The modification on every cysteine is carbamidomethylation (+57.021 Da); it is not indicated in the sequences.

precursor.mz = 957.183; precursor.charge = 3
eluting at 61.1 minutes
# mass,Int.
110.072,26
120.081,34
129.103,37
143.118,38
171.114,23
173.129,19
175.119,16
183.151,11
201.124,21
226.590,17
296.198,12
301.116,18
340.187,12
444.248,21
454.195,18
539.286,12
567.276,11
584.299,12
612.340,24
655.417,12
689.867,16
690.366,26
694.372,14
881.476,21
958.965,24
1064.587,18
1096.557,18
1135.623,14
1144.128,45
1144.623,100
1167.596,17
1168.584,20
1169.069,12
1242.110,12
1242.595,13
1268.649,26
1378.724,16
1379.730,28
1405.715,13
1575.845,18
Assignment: GLANDLPLELTGTPVPPSKDIEPAPEAK, 0.60
Peak assignments:
y(1)-18 129.103
a(2) 143.118
b(2) 171.114
y(2)-17 201.124
internal AND 301.116
internal PLE 340.187
y(4) 444.248
b(5)-17 454.195
b(6)-17 567.276
b(6) 584.299
y(6) 612.340
y(13)^2 689.867
y(13)^2 isotope 690.366
y(11)-17 1167.596
y(13) 1378.724

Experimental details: The sample was sourced from Arabidopsis thaliana. The proteins underwent trypsin digestion. Measured on Orbitrap Exploris 240 (HCD).